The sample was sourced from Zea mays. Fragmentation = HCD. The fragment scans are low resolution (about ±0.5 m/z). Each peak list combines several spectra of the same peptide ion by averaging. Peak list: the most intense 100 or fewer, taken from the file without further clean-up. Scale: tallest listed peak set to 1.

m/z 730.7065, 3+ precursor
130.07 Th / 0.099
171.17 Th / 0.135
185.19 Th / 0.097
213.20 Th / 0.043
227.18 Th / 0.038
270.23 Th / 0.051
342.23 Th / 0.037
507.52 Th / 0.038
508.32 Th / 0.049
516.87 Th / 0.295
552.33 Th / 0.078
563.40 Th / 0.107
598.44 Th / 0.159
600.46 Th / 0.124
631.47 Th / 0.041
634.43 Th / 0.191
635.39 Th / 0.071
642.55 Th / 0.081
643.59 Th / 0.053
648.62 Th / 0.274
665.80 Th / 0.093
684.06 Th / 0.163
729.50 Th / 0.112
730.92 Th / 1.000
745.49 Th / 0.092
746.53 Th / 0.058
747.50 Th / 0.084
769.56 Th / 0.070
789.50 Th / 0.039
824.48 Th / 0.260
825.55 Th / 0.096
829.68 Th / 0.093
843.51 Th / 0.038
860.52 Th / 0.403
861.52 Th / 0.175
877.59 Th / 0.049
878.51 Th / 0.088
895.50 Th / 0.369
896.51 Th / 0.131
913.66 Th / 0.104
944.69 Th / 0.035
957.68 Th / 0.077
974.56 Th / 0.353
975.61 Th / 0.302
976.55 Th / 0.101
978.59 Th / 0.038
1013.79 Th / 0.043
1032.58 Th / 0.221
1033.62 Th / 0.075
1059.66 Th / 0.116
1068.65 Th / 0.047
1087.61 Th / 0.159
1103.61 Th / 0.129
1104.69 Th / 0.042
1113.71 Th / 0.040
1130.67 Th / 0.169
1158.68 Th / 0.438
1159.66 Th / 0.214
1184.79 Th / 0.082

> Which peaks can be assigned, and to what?
824.48 y7, 895.50 y8 +A, 1032.58 y9 +H, 516.87 y9^2+, 1103.61 y10 +A, 552.33 y10^2+, 665.80 y12^2+ +NL, 598.44 b5, 745.49 b6 +F, 860.52 b7 +D, 974.56 b8 +N, 1087.61 b9 +L, 1158.68 b10 +A, 648.62 b11^2+ +H, 684.06 b12^2+ +A, 829.68 b14^2+ +YQ, 878.51 y8-NH3, 944.69 y17-H2O^2+, 843.51 b7-NH3, 1013.79 b18-H2O^2+, 746.53 b6 M+1, 825.55 y7 M+1, 861.52 b7 M+1, 896.51 y8 M+1, 1033.62 y9 M+1, 1104.69 y10 M+1, 1159.66 b10 M+1

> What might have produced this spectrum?
RQISLFDNLAHAYQNNGTK [very strong, 99%]

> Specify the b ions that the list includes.
b5, b6, b7, b8, b9, b10, b11, b12 and b14.

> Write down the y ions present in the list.
y7, y8, y9, y10 and y12.

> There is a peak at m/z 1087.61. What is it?
The ion b9 accounts for m/z 1087.61: the first 9 residues (RQISLFDNL), charge 1+.